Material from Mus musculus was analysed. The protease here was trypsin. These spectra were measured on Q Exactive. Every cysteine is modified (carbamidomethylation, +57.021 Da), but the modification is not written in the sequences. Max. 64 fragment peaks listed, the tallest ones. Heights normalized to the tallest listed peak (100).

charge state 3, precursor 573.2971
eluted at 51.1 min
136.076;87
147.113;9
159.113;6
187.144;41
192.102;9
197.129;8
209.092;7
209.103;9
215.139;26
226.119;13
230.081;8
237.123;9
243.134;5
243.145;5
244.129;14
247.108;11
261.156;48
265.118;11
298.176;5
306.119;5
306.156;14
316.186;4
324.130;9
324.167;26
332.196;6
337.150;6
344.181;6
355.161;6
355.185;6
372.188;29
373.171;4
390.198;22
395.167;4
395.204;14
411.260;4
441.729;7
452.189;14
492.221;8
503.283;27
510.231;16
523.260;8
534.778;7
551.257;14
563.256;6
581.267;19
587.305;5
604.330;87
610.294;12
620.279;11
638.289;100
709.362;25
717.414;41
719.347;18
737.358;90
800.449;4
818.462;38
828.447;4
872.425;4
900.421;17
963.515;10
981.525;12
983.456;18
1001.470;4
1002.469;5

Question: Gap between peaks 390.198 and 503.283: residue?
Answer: The interval measures 113.085 and matches leucine or isoleucine (L/I), residue mass 113.084.

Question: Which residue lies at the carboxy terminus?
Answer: K = lysine.

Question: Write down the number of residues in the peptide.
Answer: 16 amino acid residues.

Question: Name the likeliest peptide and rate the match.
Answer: SVHADAGVYTITLENK - near certain, 99%

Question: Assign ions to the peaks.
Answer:
136.08,immonium Y
147.11,y1+
159.11,a2+
187.14,internal TI-CO
197.13,internal TI-H2O
209.10,internal HA
215.14,internal TI
237.12,internal YT-CO
243.13,internal LE
243.15,y2-H2O+
244.13,y2-NH3+
247.11,internal YT-H2O
261.16,y2+
265.12,internal YT
298.18,internal TIT-H2O
306.16,b3-H2O+
316.19,internal TIT
324.13,internal HAD
324.17,b3+
344.18,internal TLE
372.19,y3-H2O+
373.17,y3-NH3+
390.20,y3+
395.17,internal HADA
395.20,b4+
492.22,b5-H2O+
503.28,y4+
510.23,b5+
563.26,b6-H2O+
581.27,b6+
587.31,y5-NH3+
604.33,y5+
610.29,a7+
620.28,b7-H2O+
638.29,b7+
709.36,a8+
717.41,y6+
719.35,b8-H2O+
737.36,b8+
800.45,y7-H2O+
818.46,y7+
872.43,a9+
900.42,b9+
963.52,y8-H2O+
981.53,y8+
983.46,b10-H2O+
1001.47,b10+
1002.47,b10+ isotope

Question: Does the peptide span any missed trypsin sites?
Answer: Missed cleavages: none.

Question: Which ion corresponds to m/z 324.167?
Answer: m/z 324.167 is labelled b3+, which refers to the first 3 residues (SVH), charge 1+.